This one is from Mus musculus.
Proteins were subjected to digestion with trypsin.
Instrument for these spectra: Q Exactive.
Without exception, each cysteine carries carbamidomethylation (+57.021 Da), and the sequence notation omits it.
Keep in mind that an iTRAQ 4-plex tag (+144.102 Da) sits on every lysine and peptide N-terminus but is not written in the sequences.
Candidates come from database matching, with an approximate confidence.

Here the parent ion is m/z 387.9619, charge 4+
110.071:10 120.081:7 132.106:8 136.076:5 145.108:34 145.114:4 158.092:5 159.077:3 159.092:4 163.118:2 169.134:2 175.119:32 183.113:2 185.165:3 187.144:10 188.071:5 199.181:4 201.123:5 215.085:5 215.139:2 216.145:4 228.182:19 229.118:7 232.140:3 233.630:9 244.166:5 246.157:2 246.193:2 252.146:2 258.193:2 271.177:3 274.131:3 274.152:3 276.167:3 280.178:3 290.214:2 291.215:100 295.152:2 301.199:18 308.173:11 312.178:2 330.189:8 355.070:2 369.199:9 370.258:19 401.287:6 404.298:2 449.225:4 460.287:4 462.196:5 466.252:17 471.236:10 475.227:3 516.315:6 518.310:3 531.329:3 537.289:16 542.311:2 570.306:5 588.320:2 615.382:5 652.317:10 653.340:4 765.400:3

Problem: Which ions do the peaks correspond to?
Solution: 175.12 y1; 312.18 y2; 369.20 y3; 466.25 y4; 233.63 y4 2+; 537.29 y5; 652.32 y6; 765.40 y7; 308.17 b1; 471.24 b2; 570.31 b3; 158.09 y1-NH3; 295.15 y2-NH3; 449.23 y4-NH3; 653.34 b4-H2O; 280.18 a1; 542.31 a3; 110.07 H immonium; 136.08 Y immonium; 145.11 intact tag

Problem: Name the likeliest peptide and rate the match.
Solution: YYVTIIDAPGHR - 0.99